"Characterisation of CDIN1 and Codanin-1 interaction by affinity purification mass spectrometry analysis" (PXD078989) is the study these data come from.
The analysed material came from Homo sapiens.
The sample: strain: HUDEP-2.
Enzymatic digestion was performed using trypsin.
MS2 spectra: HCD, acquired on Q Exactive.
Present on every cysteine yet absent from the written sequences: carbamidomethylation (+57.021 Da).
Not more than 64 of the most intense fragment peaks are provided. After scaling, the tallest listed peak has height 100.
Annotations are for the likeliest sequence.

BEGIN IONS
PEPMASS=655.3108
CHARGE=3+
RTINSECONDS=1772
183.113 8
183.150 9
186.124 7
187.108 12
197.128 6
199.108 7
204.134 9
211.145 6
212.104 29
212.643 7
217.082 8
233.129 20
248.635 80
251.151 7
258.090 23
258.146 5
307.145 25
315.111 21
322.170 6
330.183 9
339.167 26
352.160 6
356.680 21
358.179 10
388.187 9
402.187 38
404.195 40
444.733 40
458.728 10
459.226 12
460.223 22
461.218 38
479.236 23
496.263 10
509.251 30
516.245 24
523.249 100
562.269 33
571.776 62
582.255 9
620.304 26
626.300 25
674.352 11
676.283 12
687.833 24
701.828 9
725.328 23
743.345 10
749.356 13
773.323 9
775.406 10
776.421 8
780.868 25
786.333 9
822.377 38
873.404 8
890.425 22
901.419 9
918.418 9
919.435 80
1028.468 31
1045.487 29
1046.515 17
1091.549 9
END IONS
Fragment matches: no assignments
Potential peptides: unassigned